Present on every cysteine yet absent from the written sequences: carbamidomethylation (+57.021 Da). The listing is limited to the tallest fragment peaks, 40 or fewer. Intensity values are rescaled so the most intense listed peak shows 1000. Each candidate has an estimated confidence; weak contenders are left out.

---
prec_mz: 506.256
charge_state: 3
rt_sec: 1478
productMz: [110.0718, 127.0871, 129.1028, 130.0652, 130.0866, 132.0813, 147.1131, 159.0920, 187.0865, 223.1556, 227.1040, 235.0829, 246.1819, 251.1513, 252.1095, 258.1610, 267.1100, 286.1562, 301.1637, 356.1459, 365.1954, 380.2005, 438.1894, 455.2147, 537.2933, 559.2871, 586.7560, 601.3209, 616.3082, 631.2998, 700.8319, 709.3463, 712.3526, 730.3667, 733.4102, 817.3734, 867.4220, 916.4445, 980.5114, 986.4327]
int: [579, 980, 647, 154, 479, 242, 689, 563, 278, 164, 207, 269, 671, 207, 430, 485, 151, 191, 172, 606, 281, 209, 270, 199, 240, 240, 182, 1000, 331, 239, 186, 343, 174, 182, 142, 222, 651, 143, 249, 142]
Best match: VWNHLHEPEEVK (confidence 99%)
Chemical formula: C69H101N19O20
Fragment assignments:
Imm-H: 110.0718
y(1)-H2O: 129.1028
y(1)-NH3: 130.0866
y(1): 147.1131
Imm-W: 159.0920
int HL-CO: 223.1556
int EP: 227.1040
y(2): 246.1819
int HL: 251.1513
int NH: 252.1095
a(2): 258.1610
int HE: 267.1100
b(2): 286.1562
y(5)++: 301.1637
int EPE: 356.1459
int NHL: 365.1954
int WNH: 438.1894
int PEEV: 455.2147
y(9)++: 559.2871
y(5): 601.3209
y(10)++: 616.3082
y(11)-NH3++: 700.8319
y(11)++: 709.3463
y(6)-H2O: 712.3526
y(6): 730.3667
y(7): 867.4220
b(7): 916.4445
y(8): 980.5114

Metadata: Origin (species): Fusarium graminearum. The digest was prepared with trypsin. Spectrometer: Q Exactive.